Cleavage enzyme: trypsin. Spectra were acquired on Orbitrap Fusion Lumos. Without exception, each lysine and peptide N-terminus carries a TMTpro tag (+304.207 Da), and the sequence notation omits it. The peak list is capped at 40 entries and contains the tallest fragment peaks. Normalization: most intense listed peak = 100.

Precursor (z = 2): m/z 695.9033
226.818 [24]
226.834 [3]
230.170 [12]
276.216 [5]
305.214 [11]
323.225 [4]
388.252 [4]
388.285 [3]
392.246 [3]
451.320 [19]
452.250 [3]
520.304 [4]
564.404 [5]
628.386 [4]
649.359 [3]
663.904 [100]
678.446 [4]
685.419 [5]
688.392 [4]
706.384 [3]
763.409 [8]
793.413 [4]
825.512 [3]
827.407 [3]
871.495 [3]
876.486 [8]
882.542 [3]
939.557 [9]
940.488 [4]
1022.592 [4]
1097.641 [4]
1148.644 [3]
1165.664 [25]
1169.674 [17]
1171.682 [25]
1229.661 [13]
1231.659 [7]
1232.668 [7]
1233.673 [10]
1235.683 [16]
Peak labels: whole tag (305.214), y1 (451.320), b1 (452.250), y2 (564.404), b4-CH4SO (649.359), prec-CH4SO(2+) (663.904), y3 (678.446), b5-CH4SO (763.409), y4 (825.512), b5 (827.407), b6-CH4SO (876.486), y5 (882.542), y6 (939.557), b6 (940.488)
Sequences that fit: {"M[Oxidation]GGFNLK": "90%"}
Calculated monoisotopic mass: 1389.7936 Da
Bonds covered: 6 of 6
Residues the ladder does not order: none